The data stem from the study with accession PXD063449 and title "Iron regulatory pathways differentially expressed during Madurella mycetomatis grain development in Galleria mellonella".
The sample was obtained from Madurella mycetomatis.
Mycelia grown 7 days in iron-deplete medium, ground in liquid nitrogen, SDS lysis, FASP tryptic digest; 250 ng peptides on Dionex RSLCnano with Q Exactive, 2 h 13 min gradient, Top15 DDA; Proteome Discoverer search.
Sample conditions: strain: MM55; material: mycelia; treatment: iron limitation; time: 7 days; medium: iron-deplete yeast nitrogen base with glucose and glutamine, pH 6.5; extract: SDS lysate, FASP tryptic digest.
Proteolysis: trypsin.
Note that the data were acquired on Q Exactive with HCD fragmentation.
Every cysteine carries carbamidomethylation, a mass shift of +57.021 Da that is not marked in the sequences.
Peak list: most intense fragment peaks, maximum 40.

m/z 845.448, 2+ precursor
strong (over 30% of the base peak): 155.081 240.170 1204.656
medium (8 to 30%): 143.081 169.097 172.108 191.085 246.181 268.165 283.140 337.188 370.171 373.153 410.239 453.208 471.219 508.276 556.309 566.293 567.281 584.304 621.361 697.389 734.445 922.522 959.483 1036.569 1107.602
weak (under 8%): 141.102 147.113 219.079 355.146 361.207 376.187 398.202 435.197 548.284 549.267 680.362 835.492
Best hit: SMPGIPANSTLIFDVK [almost certain, 99%]
Formula: C76H124N18O23S
Bonds covered: 13 of 15
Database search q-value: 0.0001
Taxon: Madurella mycetomatis
Precursor neutral mass: 1688.881 Da
Order not shown by the fragments: S1-M2, P3-G4
Peak labels: y1 147.113; a2 191.085; b2 219.079; y2 246.181; int(PGI) 268.165; int(PAN) 283.140; b4-H2O 355.146; y3 361.207; int(PANS) 370.171; b4 373.153; int(IFD) 376.187; int(PANST) 471.219; y4 508.276; int(PANSTL) 584.304; y5 621.361; y6 734.445; y7 835.492; y8 922.522; y9 1036.569; y10 1107.602; y11 1204.656